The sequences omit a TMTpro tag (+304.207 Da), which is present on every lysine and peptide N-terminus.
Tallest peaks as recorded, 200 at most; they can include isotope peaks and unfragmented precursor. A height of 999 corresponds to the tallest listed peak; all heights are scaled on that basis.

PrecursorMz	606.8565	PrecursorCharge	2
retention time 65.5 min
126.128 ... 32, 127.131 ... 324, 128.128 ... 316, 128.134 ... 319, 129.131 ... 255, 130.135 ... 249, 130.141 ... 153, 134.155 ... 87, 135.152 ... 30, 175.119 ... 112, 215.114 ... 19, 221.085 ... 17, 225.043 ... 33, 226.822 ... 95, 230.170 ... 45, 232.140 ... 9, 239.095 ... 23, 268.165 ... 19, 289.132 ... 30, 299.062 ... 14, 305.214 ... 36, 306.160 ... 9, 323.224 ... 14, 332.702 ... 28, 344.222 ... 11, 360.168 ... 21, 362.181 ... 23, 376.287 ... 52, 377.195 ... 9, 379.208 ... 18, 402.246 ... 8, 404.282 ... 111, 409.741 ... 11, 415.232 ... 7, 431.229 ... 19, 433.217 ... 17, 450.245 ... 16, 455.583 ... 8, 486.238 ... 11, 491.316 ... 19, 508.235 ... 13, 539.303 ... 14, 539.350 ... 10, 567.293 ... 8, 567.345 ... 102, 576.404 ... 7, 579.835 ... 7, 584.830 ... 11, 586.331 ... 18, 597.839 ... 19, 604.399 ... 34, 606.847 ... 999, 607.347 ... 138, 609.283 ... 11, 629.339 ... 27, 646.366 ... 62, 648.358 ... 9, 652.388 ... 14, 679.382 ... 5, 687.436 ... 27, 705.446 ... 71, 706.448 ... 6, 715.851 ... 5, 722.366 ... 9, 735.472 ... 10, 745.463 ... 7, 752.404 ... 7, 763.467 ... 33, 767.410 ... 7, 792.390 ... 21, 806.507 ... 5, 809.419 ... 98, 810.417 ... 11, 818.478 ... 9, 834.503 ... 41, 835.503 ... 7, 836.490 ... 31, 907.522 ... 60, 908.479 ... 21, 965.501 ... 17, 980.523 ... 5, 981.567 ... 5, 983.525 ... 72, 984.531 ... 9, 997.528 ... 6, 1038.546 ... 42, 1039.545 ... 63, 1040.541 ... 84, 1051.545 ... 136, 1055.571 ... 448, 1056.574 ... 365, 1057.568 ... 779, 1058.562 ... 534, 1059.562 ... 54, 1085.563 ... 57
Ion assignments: y1 at 175.119 | y2 at 232.140 | y3 at 379.208 | y4 at 450.245 | y6 at 646.366 | b1 at 404.282 | b2 at 567.345 | b4 at 763.467 | b5 at 834.503 | b6 at 981.567 | y2-NH3 at 215.114 | y3-NH3 at 362.181 | y4-NH3 at 433.217 | y6-NH3 at 629.339 | b4-H2O at 745.463 | a1 at 376.287 | a2 at 539.350 | a4 at 735.472 | a5 at 806.507 | PVA internal at 268.165 | PVAF internal at 415.232 | YPVA internal at 431.229 | tag ion at 305.214 | tag reporter at 126.128 | tag reporter at 127.131 | tag reporter at 128.128 | tag reporter at 128.134 | tag reporter at 129.131 | tag reporter at 130.135 | tag reporter at 130.141 | tag reporter at 134.155 | tag reporter at 135.152 | b5 iso1 at 835.503
ID: VYPVAFGR, 99%
Mods: only the fixed ones
Calculated mass: 1211.6987 Da
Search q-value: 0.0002
Source protein: L,D-TPase catalytic domain-containing protein (Bd2061, Q6MLF0)
Taxon: Bdellovibrio bacteriovorus
Stretches of unproven order: P3-V4

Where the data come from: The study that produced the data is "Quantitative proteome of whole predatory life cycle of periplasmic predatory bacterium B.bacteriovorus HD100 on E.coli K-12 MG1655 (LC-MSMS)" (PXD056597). Sample from Bdellovibrio bacteriovorus HD100. Sample conditions: strain: HD100 and K-12 MG1655; material: cell pellet; genotype: wild type; medium: Ca/HEPES buffer. The proteins underwent trypsin digestion. Spectrometer: Orbitrap Fusion Lumos.